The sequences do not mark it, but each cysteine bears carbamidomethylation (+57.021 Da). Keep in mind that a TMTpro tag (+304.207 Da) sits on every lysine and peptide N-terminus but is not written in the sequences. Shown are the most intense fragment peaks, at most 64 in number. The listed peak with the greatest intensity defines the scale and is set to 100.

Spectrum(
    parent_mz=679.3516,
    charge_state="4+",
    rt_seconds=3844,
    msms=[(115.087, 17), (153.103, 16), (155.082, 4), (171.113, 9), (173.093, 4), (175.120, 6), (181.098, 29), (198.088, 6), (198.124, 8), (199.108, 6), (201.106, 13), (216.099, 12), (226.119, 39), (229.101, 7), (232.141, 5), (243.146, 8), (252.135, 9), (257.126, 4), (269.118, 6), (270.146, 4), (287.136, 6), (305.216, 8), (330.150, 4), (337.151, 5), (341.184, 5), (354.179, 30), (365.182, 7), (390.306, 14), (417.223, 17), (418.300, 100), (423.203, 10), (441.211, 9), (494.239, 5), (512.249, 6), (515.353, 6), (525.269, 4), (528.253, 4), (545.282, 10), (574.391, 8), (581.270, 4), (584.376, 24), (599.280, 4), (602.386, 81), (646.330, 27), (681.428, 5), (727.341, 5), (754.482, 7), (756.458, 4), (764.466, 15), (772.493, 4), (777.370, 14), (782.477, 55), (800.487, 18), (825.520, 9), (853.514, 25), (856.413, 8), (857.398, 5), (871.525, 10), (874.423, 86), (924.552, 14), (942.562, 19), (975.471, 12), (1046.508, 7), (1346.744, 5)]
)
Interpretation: LPSPTAAPQQSASQATPMTQGQGR - 99%
Formula: C107[13C]7H189N33[15N]2O39S
Calculated monoisotopic mass: 2713.3778 Da
Backbone bonds with an ion: 15 of 23
Protein's organism: Rattus norvegicus
Observed mass: 2713.377 Da
Annotated peaks:
b1 418.300
y8 874.423
b3 602.386
b5-H2O 782.477
internal-PQ 226.119
internal-PQQ 354.179
internal-PT-H2O 181.098
y6 646.330
b6-H2O 853.514
b3-H2O 584.376
b7 942.562
b5 800.487
y4 417.223
a1 390.306
y7 777.370
b7-H2O 924.552
internal-PM-CO 201.106
y9 975.471
internal-QS 216.099
b6 871.525
y5 545.282
internal-PQQS 441.211
internal-PTA-H2O 252.135
internal-PT-CO 171.113
cleaved tag 305.216
internal-PQ-CO 198.124
y8-H2O 856.413
a3 574.391
internal-PM 229.101
y10 1046.508
internal-PQQSA 512.249
internal-QS-H2O 198.088
internal-QSA 287.136
b2 515.353
y1 175.120
internal-PT 199.108
y2 232.141
b4-H2O 681.428
y8-NH3 857.398
internal-PTAA 341.184
internal-PTA 270.146
internal-PQQSAS 599.280
internal-TPM 330.150
internal-QQ 257.126
a5 772.493
internal-PSPTAA 525.269
internal-TA-H2O 155.082
internal-TA 173.093
y5-NH3 528.253

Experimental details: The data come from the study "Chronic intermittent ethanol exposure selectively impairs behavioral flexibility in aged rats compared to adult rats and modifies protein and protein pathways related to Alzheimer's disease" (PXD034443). The specimen is from Rattus norvegicus. Proteins were digested with trypsin. Instrument = Q Exactive HF.